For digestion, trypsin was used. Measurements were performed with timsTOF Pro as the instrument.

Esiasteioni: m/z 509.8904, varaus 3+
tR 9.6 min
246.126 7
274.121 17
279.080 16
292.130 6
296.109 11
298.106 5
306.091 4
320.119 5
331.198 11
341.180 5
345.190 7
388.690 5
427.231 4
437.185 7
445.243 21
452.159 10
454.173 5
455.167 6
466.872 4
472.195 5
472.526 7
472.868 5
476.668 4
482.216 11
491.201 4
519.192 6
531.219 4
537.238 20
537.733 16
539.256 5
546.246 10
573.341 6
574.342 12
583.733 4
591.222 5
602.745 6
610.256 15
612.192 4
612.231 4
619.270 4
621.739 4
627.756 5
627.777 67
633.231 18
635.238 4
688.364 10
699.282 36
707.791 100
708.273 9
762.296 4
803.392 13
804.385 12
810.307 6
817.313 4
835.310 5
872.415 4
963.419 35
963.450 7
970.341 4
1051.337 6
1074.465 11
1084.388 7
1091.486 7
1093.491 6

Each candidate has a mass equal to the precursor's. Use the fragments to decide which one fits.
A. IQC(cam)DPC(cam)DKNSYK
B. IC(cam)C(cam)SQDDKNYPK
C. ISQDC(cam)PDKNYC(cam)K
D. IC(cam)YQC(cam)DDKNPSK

D, peptide IC(cam)YQC(cam)DDKNPSK. How many b and y ions match? 1 for A, 3 for B, 1 for C and 13 for D.

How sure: almost certain
Fragment ions: [(246.126, "a2+"), (274.121, "b2+"), (292.130, "int YQ"), (331.198, "y3+"), (427.231, "y4-H2O+"), (437.185, "b3+"), (445.243, "y4+"), (452.159, "int C(cam)YQ"), (472.195, "y11+++"), (472.526, "y11+++ iso1"), (482.216, "y8++"), (519.192, "int C(cam)DDK"), (537.238, "y9-H2O++"), (537.733, "y9-NH3++"), (546.246, "y9++"), (573.341, "y5+"), (612.192, "int C(cam)YQC(cam)"), (619.270, "y10-NH3++"), (627.777, "y10++"), (688.364, "y6+"), (699.282, "y11-NH3++"), (707.791, "y11++"), (803.392, "y7+"), (963.419, "y8+"), (1074.465, "y9-NH3+"), (1091.486, "y9+")]